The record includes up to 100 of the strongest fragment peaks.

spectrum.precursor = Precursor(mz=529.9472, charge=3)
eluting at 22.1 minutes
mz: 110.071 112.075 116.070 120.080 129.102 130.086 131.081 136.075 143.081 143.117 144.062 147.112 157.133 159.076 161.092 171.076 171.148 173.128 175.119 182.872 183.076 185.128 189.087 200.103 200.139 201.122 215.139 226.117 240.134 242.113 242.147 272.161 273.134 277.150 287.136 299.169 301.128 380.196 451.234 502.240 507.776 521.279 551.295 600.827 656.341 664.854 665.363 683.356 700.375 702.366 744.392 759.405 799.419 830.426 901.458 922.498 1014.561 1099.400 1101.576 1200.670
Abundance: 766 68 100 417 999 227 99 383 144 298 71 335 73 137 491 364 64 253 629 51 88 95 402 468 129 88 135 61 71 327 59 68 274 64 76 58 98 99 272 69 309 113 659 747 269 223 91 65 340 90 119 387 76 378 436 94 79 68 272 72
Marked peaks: 175.12 = y1 +R; 702.37 = y5; 380.20 = y6++ +G; 830.43 = y7 +A; 901.46 = y8 +A; 451.23 = y8++; 507.78 = y9++ +L; 1101.58 = y10 +S; 551.30 = y10++; 600.83 = y11++ +V; 664.85 = y12++ +Q; 700.38 = y13++ +A; 189.09 = b2 +TS; 656.34 = y12-NH3++; 171.08 = b2-H2O; 242.11 = b3-H2O; 161.09 = a2; 131.08 = SA-CO internal; 143.08 = AA internal; 157.13 = LA-CO internal; 159.08 = SA internal; 173.13 = SL-CO internal; 185.13 = LA internal; 200.10 = AQ internal; 201.12 = SL internal; 272.16 = SLA internal; 287.14 = SAQ internal; 299.17 = AQV internal; 110.07 = immonium H; 120.08 = immonium F
Possible peptides:
- TSAQVSLAAGHKFDR 0.99
Modifications: none
Formula: C68H110N22O22
Calculated mass: 1586.8165 Da
Mass error: +2.1 ppm
Explained intensity: 65%
Bonds covered: 10 of 14
Source protein: von Willebrand factor A domain-containing protein 5A (VWA5A, O00534)
Species: Homo sapiens
Order not fixed by the main ion series: T1-S2, H11-D14

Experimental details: The sample under study is from Homo sapiens. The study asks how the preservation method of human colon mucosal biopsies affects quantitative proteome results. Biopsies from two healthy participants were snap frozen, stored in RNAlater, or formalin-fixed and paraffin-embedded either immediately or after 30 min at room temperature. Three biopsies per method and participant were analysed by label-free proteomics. Sample conditions: material: colon mucosal biopsy (sigmoid colon); clinical group: healthy; treatment: formalin-fixed paraffin-embedded; time: 30 min at room temperature before stabilization; method: label-free nanoLC-MS/MS, Q Exactive Plus, positive HCD. Proteins were subjected to digestion with trypsin. Ion dissociation was performed by HCD.